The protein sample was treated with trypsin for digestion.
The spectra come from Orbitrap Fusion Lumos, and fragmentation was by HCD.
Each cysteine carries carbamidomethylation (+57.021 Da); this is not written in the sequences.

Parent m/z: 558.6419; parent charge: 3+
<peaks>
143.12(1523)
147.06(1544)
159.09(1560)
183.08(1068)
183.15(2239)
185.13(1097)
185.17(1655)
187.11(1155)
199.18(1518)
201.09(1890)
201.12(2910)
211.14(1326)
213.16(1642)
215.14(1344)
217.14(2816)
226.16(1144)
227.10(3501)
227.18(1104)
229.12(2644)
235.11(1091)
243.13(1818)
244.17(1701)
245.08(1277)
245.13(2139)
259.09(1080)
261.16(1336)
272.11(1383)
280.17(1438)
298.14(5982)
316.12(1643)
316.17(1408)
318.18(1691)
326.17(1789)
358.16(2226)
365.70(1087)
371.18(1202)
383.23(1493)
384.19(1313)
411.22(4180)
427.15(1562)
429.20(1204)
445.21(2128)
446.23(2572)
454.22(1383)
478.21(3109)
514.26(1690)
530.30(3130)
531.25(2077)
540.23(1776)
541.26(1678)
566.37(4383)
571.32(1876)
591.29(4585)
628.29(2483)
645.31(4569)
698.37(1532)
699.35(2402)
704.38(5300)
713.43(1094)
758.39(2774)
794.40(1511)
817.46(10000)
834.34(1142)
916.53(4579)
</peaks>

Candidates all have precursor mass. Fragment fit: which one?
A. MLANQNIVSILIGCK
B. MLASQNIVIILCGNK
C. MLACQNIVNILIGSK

B, sequence MLASQNIVIILCGNK.

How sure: 0.99
Peaks accounted for: y7 (817.46); y6 (704.38); y5 (591.29); y8 (916.53); b6 (645.31); y4 (478.21); a2 (217.14); b7 (758.39); b2 (245.13); y3 (318.18); b3 (316.17); y2 (261.16)